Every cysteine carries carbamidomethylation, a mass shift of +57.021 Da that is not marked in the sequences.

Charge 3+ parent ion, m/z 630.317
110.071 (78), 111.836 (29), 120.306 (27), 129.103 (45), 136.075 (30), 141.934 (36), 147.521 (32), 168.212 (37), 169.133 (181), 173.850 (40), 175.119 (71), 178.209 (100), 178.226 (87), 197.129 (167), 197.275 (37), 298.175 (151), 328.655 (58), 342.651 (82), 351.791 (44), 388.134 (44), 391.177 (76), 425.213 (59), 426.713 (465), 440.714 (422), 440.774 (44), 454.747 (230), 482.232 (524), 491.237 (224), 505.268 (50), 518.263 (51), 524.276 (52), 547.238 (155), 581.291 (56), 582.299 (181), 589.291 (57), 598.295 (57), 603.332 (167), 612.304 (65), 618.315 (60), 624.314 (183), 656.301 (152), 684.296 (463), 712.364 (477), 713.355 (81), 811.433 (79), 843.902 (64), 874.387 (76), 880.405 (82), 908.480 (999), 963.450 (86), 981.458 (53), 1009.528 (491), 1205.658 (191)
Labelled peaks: 175.119 = y1 +R | 425.213 = y3 +YS | 524.276 = y4 +V | 712.364 = y6 +ST | 811.433 = y7 +V | 908.480 = y8 +P | 454.747 = y8++ | 1009.528 = y9 +T | 505.268 = y9++ | 1205.658 = y11 +PV | 603.332 = y11++ | 582.299 = y15+++ | 547.238 = b5 | 684.296 = b6 +H | 342.651 = b6++ | 391.177 = b7++ +P | 880.405 = b8 +V | 440.714 = b8++ | 981.458 = b9 +T | 491.237 = b9++ | 589.291 = b11++ +PV | 963.450 = b9-H2O | 482.232 = b9-H2O++ | 656.301 = a6 | 624.314 = precursor-H2O+++ | 169.133 = PV-CO internal | 197.129 = PV internal | 298.175 = PVT internal | 110.071 = H immonium | 136.075 = Y immonium | 713.355 = y6 M+1
Rank 1: GSHQHHPVTPVSTVYSR (confidence 0.99)
Mods: none
Elemental formula: C82H125N27O25
Matched intensity: 80%
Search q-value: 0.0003
Measured neutral mass: 1887.929 Da
Specificity: one end was not made by the enzyme
Residues whose order the peaks leave open: G1-S2, H3-H5, S12-T13, Y15-S16

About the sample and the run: Recorded for this sample: run type: standard; material: synthetic tryptic peptide pool. The peptide ions were fragmented by HCD; the mass spectrometer was Orbitrap Fusion ETD. The sample consists of synthetic peptides.